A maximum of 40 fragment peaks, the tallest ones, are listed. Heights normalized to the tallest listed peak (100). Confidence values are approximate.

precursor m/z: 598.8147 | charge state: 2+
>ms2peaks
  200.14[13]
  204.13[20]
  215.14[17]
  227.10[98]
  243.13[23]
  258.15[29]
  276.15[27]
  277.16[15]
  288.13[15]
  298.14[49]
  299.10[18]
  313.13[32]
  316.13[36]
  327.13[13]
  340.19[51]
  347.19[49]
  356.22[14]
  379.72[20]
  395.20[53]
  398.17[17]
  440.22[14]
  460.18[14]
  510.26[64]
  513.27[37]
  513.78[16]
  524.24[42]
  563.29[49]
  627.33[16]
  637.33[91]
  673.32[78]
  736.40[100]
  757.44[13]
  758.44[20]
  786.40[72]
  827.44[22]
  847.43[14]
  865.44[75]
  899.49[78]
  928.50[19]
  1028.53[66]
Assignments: 276.15 y2 +EK; 347.19 y3 +A; 510.26 y4 +Y; 673.32 y5 +Y; 786.40 y6 +L; 899.49 y7 +L; 1028.53 y8 +E; 563.29 y9^2 +P; 298.14 b3 +APE; 258.15 y2-H2O; 356.22 int(ELL); 398.17 int(YYA); 440.22 int(LYY)
Top candidate: APELLYYAEK
Confidence in the match: 0.99
Mods: none
Elemental formula: C57H85N11O17
Theoretical neutral mass: 1195.6125 Da
Intensity explained: 40%
Observed mass: 1195.615 Da
Order taken from the database: E9-K10

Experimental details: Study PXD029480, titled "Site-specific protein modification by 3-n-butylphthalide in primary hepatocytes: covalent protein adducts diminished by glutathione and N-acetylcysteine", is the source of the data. Source species: Rattus norvegicus. Protease used: trypsin. Measurements were performed with Q Exactive HF-X as the instrument.